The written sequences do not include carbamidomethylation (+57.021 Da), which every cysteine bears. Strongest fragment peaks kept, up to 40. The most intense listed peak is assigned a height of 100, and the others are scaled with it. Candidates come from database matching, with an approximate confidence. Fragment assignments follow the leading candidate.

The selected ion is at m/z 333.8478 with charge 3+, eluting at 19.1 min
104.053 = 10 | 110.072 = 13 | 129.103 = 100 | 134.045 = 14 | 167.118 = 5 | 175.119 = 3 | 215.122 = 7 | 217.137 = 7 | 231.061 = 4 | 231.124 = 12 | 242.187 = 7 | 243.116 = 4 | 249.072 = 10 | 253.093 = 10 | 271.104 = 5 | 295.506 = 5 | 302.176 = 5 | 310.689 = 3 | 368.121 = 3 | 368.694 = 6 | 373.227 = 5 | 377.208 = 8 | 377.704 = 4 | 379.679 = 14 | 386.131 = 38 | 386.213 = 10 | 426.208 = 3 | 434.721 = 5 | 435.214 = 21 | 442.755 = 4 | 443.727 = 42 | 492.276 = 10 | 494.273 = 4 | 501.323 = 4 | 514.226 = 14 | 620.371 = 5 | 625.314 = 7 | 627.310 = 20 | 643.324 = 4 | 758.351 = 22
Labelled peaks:
134.045,y1 +D
249.072,y2 +D
386.131,y3 +H
514.226,y4 +K
627.310,y5 +L
758.351,y6 +M
379.679,y6++
443.727,y7++ +K
242.187,b2 +IK
373.227,b3 +M
231.061,y2-H2O
368.121,y3-H2O
434.721,y7-H2O++
435.214,y7-NH3++
253.093,internal-HD
494.273,internal-LKHD
501.323,internal-KMLK
104.053,imm(M)
110.072,imm(H)
Peptide call: IKMLKHDD
Confidence: very high
Runners-up: none close
PTMs: none | Chemical formula: C43H74N12O13S | Cleavages seen: 7 of 7

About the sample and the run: The origin of the sample is Homo sapiens. Recorded for this sample: strain: K562; material: cytoplasmic fraction; extract: total protein; method: nanoLC-MS/MS Q Exactive Plus, data-dependent. Peptide fragmentation: HCD.